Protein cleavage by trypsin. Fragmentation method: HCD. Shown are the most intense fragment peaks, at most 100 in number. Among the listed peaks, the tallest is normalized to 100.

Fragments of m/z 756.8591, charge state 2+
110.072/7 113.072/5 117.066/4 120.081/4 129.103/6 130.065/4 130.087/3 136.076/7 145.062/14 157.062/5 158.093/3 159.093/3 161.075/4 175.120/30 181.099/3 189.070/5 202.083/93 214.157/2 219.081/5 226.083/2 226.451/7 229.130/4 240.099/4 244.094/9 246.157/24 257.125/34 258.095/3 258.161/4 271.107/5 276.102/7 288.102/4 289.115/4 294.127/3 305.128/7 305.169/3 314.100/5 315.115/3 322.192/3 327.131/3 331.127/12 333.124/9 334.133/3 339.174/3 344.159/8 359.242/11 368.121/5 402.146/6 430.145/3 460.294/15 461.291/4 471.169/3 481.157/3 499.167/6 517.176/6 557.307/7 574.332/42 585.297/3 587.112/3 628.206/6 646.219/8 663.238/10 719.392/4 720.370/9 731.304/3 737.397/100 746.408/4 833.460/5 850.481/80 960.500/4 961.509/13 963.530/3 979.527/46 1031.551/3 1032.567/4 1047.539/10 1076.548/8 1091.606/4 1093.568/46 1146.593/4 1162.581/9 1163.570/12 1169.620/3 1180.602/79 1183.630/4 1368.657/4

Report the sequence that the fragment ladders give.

A neutral mass of 1511.704 Da follows from the precursor at m/z 756.8591 with charge 2+.

In the y series, reading runs from the C-terminus and begins at water plus a proton (19.018):
y1 175.120: +156.102 = R
y2 246.157: +71.037 = A
y3 359.242: +113.085 = L/I
y4 460.294: +101.052 = T
y5 574.332: +114.038 = N
y6 737.397: +163.065 = Y
y7 850.481: +113.084 = L/I
y8 979.527: +129.046 = E
y9 1093.568: +114.041 = N
y10 1180.602: +87.034 = S
y12 1368.657: +188.055 = a gap (could be G + M, in either order)
Interval from the last y ion to the full peptide (MH+): 144.05 = a gap (could be G + S, in either order)

b series | from N-terminus | start H+ (1.007):
b2 145.062: +144.055 = a gap (could be G + S, in either order)
b3 202.083: +57.021 = G
b4 333.124: +131.041 = M
b? 663.238: +330.114 = a gap that this step does not resolve

Reading, N- to C-terminus: [144.055 Da]GMSNELYNTLAR (unresolved stretches are given as masses). Leu and Ile weigh the same, so both are written L.

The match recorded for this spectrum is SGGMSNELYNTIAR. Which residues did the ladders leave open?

The gap of 144.055 is SG, calculated 144.053.
The peptide's calculated mass is 1511.704 Da.

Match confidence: 99%
Ions assigned:
175.120 → y1 +R
246.157 → y2 +A
359.242 → y3 +I
460.294 → y4 +T
574.332 → y5 +N
737.397 → y6 +Y
850.481 → y7 +L
979.527 → y8 +E
1093.568 → y9 +N
1180.602 → y10 +S
1368.657 → y12 +GM
145.062 → b2 +SG
202.083 → b3 +G
333.124 → b4 +M
663.238 → b7 +SNE
158.093 → y1-17
229.130 → y2-17
557.307 → y5-17
719.392 → y6-18
720.370 → y6-17
833.460 → y7-17
961.509 → y8-18
1076.548 → y9-17
1162.581 → y10-18
1163.570 → y10-17
315.115 → b4-18
402.146 → b5-18
517.176 → b6-17
646.219 → b7-17
117.066 → a2
305.128 → a4
161.075 → internal-GM-28
189.070 → internal-GM
219.081 → internal-MS
226.083 → internal-NE-18
244.094 → internal-NE
276.102 → internal-GMS
331.127 → internal-SNE
136.076 → immonium Y